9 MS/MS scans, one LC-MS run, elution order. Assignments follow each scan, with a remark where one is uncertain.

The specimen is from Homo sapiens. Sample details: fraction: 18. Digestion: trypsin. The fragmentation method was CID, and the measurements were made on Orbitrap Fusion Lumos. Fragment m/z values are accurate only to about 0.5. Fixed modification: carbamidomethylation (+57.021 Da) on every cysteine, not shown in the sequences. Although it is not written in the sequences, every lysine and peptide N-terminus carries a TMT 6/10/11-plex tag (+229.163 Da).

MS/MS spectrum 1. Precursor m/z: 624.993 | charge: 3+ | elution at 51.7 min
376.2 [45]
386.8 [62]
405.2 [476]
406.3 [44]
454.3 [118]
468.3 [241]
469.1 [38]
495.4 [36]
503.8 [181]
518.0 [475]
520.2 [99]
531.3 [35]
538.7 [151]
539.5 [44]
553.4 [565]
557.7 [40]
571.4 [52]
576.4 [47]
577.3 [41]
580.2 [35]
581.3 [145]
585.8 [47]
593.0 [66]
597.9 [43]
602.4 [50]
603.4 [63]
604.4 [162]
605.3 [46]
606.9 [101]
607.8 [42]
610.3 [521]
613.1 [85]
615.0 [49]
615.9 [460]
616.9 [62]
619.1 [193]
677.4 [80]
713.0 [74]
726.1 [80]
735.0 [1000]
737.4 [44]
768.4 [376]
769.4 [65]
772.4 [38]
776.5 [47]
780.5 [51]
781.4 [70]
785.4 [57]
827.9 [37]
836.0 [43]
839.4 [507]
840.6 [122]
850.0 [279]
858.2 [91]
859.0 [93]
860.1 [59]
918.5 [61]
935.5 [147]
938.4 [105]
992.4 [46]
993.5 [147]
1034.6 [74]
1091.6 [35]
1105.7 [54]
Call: RTTPSYVAFTDTER [secure]
PTMs: only the fixed ones
Matched intensity: 59%
Backbone bonds with an ion: 8 of 13
Fragment ions:
405.2  y3
520.2  y4
768.4  y6
839.4  y7
938.4  y8
772.4  b5
935.5  b6
468.3  b6++
1034.6  b7
518.0  b7++
1105.7  b8
553.4  b8++
677.4  b10++
735.0  b11++
785.4  b12++
850.0  b13++
571.4  b3-NH3
918.5  b6-NH3
726.1  b11-H2O++
619.1  prec-H2O+++
406.3  y3 iso1
769.4  y6 iso1
840.6  y7 iso1

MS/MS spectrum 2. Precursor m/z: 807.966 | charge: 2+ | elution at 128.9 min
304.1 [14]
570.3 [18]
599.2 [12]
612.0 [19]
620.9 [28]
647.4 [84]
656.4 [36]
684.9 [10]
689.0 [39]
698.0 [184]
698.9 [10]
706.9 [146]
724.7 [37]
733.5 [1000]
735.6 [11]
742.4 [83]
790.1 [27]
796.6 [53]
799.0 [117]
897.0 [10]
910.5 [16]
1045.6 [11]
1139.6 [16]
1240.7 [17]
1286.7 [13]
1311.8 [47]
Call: VLQLINDNTATAL [probable]
PTMs: only the fixed ones
Matched intensity: 15%
Backbone bonds with an ion: 6 of 12
Protein's organism: Homo sapiens
Fragment ions:
304.1  y3
570.3  b3
796.6  b5
910.5  b6
1139.6  b8
1240.7  b9
1311.8  b10
799.0  prec-H2O++

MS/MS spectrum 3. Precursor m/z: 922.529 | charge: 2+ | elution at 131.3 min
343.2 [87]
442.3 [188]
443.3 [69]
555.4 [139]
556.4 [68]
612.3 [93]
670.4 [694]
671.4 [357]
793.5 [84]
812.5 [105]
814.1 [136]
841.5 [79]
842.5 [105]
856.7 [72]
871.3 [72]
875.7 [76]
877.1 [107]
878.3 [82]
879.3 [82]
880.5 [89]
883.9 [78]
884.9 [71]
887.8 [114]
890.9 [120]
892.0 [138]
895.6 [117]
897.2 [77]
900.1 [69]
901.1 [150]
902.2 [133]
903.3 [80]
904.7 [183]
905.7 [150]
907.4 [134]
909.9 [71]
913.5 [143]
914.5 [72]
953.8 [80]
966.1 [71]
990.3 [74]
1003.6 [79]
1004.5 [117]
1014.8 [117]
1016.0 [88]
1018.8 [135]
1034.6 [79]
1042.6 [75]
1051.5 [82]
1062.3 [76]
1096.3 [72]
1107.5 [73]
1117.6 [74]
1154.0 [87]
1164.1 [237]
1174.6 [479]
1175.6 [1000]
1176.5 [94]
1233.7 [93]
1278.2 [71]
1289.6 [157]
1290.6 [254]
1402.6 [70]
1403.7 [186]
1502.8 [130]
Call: LVIN(deam)GNPITIFQER [outside chance]
Fragment ions:
793.5  y6
1003.6  y8
1117.6  y9
1174.6  y10
1289.6  y11
343.2  b1
442.3  b2
555.4  b3
670.4  b4
841.5  b6
1051.5  b8
1034.6  b8-NH3
913.5  prec-H2O++
443.3  b2 iso1
556.4  b3 iso1
671.4  b4 iso1

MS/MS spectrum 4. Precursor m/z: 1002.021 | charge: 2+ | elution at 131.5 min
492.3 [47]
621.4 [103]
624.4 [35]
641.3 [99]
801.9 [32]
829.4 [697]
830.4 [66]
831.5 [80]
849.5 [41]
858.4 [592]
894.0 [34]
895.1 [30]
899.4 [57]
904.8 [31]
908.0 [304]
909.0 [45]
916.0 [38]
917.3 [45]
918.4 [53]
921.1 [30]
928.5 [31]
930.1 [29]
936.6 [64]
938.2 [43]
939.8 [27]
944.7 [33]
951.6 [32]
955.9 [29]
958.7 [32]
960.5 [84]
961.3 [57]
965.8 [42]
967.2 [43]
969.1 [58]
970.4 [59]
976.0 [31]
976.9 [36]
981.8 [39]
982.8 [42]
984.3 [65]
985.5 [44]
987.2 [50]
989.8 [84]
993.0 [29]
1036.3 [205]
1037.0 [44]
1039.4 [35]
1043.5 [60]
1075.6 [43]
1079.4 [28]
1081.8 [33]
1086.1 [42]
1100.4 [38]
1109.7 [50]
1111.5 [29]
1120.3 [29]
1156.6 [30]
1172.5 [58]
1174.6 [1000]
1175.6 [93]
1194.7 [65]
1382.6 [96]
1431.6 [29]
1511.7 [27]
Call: YVEPIEDVPCGNIVGL [probable]
PTMs: only the fixed ones
Matched intensity: 47%
Backbone bonds with an ion: 6 of 15
Protein's organism: Homo sapiens
Fragment ions:
829.4  y8
928.5  y9
1043.5  y10
1172.5  y11
1382.6  y13
1511.7  y14
492.3  b2
621.4  b3
831.5  b5
960.5  b6
1075.6  b7
1174.6  b8
1156.6  b8-H2O
993.0  prec-H2O++
830.4  y8 iso1
961.3  b6 iso1
1175.6  b8 iso1

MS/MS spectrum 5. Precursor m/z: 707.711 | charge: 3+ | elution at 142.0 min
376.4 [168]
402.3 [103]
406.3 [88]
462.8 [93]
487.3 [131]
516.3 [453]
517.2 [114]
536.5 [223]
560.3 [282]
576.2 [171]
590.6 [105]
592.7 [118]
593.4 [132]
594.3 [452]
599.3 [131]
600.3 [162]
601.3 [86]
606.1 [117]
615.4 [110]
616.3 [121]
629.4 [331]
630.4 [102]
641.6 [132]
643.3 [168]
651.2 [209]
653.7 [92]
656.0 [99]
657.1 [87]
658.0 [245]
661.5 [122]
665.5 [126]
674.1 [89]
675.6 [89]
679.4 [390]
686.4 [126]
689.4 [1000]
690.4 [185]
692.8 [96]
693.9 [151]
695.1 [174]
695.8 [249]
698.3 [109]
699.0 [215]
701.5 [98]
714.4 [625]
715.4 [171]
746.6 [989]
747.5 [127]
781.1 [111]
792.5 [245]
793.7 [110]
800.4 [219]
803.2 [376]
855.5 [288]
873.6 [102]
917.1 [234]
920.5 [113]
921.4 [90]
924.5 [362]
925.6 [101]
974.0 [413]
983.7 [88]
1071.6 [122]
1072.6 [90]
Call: QNLEPLFEQ(deam)YINNLR [favoured]; else QN(deam)LEPLFEQYINNLR [outside chance]
The fragments leave the site open.
Fragment ions, taking the likeliest candidate:
402.3  y3
516.3  y4
629.4  y5
792.5  y6
599.3  y9++
656.0  y10++
714.4  b4
924.5  b6
1071.6  b7
536.5  b7++
665.5  b9++
746.6  b10++
803.2  b11++
974.0  b14++
686.4  a4
517.2  y4 iso1
630.4  y5 iso1
715.4  b4 iso1
925.6  b6 iso1
1072.6  b7 iso1

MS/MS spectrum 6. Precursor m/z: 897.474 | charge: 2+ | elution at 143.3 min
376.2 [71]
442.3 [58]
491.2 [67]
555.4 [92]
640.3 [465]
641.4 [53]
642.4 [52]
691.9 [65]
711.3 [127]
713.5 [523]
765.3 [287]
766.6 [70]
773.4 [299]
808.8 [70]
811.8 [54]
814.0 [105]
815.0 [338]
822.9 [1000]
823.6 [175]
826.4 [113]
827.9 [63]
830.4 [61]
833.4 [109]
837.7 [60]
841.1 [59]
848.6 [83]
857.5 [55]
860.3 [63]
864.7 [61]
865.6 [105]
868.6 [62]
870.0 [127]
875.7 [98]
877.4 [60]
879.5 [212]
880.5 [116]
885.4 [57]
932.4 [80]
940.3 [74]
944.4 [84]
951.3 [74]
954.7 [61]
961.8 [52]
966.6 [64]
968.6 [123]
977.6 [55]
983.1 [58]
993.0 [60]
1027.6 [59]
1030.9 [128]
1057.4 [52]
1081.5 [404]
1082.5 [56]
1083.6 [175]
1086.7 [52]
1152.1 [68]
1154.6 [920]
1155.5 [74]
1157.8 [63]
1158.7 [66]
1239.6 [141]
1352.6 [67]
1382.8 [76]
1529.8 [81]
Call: VIISAPSADAPMFVM(ox) [probable]
PTMs: oxidation on M15
Matched intensity: 43%
Backbone bonds with an ion: 9 of 14
Protein's organism: Homo sapiens
Fragment ions:
640.3  y5
711.3  y6
826.4  y7
1081.5  y10
1239.6  y12
1352.6  y13
442.3  b2
555.4  b3
642.4  b4
713.5  b5
968.6  b8
1083.6  b9
1154.6  b10
1382.8  b12
1529.8  b13
879.5  y8-H2O or b7-H2O
641.4  y5 iso1
1082.5  y10 iso1
1155.5  b10 iso1

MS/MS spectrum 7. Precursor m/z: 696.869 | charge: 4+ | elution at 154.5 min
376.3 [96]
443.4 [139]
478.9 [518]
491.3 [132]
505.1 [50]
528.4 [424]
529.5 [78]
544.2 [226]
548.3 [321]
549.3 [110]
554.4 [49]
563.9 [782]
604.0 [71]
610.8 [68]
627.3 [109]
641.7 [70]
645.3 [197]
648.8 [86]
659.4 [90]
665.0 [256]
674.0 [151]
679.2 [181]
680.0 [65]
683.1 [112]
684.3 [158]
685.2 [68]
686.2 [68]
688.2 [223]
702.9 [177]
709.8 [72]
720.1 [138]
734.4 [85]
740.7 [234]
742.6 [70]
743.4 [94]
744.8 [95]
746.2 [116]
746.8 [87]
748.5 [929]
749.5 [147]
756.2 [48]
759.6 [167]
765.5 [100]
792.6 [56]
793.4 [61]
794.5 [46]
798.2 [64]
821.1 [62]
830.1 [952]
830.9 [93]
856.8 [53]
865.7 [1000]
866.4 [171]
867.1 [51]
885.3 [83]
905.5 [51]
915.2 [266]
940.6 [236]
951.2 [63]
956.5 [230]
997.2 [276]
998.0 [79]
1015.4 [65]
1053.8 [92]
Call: none found

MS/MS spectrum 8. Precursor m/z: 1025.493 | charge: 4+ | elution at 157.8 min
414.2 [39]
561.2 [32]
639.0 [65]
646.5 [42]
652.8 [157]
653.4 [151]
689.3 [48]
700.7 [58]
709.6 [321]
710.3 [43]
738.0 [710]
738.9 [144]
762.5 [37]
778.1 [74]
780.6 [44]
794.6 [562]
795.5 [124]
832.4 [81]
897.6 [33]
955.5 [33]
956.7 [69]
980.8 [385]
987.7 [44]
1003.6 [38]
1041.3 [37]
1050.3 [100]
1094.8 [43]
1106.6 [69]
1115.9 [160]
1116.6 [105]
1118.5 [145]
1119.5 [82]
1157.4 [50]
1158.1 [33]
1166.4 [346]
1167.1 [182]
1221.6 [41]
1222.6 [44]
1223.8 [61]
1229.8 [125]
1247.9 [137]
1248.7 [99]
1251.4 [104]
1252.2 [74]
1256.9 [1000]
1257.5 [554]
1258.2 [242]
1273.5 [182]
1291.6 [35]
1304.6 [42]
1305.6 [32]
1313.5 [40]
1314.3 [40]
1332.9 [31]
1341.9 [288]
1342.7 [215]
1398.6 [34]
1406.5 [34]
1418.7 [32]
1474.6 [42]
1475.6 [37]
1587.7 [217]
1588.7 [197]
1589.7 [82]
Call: EAMQQADDWLGIPQVITPEEIVDPNVDEHSVMTY [probable]
PTMs: only the fixed ones
Matched intensity: 50%
Backbone bonds with an ion: 13 of 33
Protein's organism: Homo sapiens
Fragment ions:
414.2  y3
1291.6  y11
646.5  y11++
1406.5  y12
987.7  y17++
1094.8  y19++
1256.9  y22++
1313.5  y23++
1341.9  y24++
561.2  b3
689.3  b4
1003.6  b7
1118.5  b8
1304.6  b9
652.8  b9++
709.6  b10++
1474.6  b11
738.0  b11++
1587.7  b12
794.6  b12++
1273.5  y11-H2O
1119.5  b8 iso1
1305.6  b9 iso1
1475.6  b11 iso1
1588.7  b12 iso1

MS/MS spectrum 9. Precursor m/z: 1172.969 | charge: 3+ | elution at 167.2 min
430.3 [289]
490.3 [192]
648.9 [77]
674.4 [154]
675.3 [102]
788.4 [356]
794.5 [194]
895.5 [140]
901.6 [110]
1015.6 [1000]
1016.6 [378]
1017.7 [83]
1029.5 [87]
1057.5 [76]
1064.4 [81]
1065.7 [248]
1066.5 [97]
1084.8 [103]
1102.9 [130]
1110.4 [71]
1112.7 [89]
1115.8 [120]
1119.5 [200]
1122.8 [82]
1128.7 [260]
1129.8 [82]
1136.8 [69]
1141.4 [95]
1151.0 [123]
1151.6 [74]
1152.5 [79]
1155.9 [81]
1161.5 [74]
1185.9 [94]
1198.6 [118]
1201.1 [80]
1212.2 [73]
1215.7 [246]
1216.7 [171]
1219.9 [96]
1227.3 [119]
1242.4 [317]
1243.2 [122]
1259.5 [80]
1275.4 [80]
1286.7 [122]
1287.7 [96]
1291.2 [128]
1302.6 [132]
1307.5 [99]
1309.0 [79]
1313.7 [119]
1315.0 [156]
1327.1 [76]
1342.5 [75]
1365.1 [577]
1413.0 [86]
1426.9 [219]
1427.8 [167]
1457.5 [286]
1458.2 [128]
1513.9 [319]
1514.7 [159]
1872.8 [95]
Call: TVPPAVTGITFLSGGQSEEEASINLNAINK selected as M+1 [outside chance]; else TVPPAVTGITFLSGGQSEEEASIN(deam)LNAINK [outside chance]; else TVPPAVTGITFLSGGQ(deam)SEEEASINLNAINK [outside chance]
Fragment ions, taking the likeliest candidate:
490.3  y2
674.4  y4
788.4  y5
901.6  y6
1015.6  y7
1128.7  y8
1215.7  y9
1286.7  y10
430.3  b2
794.5  b6
895.5  b7
1065.7  b9
1313.7  b11
1426.9  b12
1115.8  b20++
1151.0  b21++
1365.1  b25++
1457.5  b27++
1198.6  y9-NH3
1242.4  b23-H2O++
1302.6  y23-NH3++ or y23-H2O++
1513.9  b28++ or b13
1016.6  y7 iso1
1066.5  b9 iso1
1129.8  y8 iso1
1216.7  y9 iso1
1287.7  y10 iso1
1427.8  b12 iso1